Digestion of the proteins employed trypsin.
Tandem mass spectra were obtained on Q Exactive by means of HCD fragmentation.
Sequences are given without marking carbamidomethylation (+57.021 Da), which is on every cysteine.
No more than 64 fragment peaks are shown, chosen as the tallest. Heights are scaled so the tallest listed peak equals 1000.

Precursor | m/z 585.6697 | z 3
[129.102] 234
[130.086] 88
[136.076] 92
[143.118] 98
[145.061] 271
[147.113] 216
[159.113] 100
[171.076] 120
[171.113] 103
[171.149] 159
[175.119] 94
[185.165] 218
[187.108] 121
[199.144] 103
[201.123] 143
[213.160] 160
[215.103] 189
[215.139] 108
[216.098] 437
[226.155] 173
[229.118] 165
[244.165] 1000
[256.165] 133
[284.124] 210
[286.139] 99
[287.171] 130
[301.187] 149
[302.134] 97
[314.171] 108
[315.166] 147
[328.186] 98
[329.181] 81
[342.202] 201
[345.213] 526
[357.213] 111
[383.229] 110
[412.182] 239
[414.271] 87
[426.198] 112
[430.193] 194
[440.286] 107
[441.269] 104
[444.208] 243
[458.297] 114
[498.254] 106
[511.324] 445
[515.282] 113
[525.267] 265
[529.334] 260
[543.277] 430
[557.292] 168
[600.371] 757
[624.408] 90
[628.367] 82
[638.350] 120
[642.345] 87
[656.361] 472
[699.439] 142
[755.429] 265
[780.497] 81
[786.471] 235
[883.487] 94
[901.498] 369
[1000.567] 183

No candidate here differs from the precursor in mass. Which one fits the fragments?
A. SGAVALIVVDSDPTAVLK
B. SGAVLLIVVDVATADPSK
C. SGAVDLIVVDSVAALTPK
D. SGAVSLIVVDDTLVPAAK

SGAVDLIVVDSVAALTPK, option C. The counts of b and y ions that match are 4 for A, 4 for B, 17 for C and 7 for D.

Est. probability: 99%
Identified fragments:
  147.11 y1
  244.17 y2
  345.21 y3
  458.30 y4
  529.33 y5
  600.37 y6
  699.44 y7
  786.47 y8
  901.50 y9
  1000.57 y10
  145.06 b2
  216.10 b3
  315.17 b4
  430.19 b5
  543.28 b6
  656.36 b7
  755.43 b8
  129.10 y1-H2O
  130.09 y1-NH3
  226.16 y2-H2O
  328.19 y3-NH3
  440.29 y4-H2O
  441.27 y4-NH3
  511.32 y5-H2O
  256.17 y5-H2O++
  883.49 y9-H2O
  412.18 b5-H2O
  525.27 b6-H2O
  638.35 b7-H2O
  287.17 a4
  515.28 a6
  628.37 a7
  143.12 AV-CO internal
  159.11 SV-CO internal
  171.11 AV internal
  171.15 VV-CO internal
  185.17 IV-CO internal
  187.11 SV internal
  199.14 VV internal
  201.12 DL-CO internal
  213.16 IV internal
  215.10 VD internal
  215.14 LT internal
  229.12 DL internal
  284.12 VDS-H2O internal
  286.14 AVD internal
  302.13 VDS internal
  314.17 VVD internal
  329.18 SVAA internal
  342.20 DLI internal
  357.21 AALT internal
  383.23 ALTP internal